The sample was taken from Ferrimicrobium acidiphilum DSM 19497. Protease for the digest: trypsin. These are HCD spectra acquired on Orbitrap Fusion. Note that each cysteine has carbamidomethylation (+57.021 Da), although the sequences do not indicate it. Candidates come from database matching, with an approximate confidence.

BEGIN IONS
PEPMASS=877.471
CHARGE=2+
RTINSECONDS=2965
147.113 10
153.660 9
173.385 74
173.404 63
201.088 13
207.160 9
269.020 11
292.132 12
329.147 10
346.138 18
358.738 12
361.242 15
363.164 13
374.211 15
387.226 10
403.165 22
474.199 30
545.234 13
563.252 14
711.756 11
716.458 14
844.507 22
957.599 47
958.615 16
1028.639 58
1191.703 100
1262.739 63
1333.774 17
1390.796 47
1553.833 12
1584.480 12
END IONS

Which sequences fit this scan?
EAYGAAYALQELLTIK, probability 99%

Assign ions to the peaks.
147.113: y1+, 201.088: b2+, 292.132: int AYG, 346.138: b3-H2O+, 361.242: y3+, 403.165: b4-H2O+, 474.199: b5-H2O+, 545.234: b6-H2O+, 563.252: b6+, 716.458: y6+, 844.507: y7+, 957.599: y8+, 1028.639: y9+, 1191.703: y10+, 1262.739: y11+, 1333.774: y12+, 1390.796: y13+

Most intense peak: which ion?
The peak at m/z 1191.703 is y10+: the last 10 residues (YALQELLTIK), charge 1+.